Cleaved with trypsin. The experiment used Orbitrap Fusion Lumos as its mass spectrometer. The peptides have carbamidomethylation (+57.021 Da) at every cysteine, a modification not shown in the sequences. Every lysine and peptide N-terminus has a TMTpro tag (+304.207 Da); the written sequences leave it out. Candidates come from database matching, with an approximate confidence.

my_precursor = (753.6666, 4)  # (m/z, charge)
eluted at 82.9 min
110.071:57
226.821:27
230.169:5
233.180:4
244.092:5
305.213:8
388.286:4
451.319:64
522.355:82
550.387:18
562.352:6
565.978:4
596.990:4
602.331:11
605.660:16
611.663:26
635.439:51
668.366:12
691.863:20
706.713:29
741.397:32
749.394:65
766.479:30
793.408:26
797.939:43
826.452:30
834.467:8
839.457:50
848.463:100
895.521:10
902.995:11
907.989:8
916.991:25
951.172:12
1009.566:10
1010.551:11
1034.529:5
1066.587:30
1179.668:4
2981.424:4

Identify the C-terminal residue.
K (lysine).

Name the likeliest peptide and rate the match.
SGISFVDRSEVLTHIGNEMLAK
Probability: 0.99

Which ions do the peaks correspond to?
110.071 is immonium H | 244.092 is internal NE | 305.213 is whole tag | 451.319 is y1 | 522.355 is y2 | 562.352 is b3 | 611.663 is b14+++ | 635.439 is y3 | 668.366 is b16+++ | 691.863 is b10++ | 741.397 is b11++ | 749.394 is b18+++ | 766.479 is y4 | 797.939 is b12++ | 839.457 is b13-H2O++ | 848.463 is b13++ | 895.521 is b6 | 907.989 is b14-H2O++ | 916.991 is b14++ | 1009.566 is y6 | 1010.551 is b7 | 1066.587 is y7 | 1179.668 is y8

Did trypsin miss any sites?
Total missed: 1 (after R8).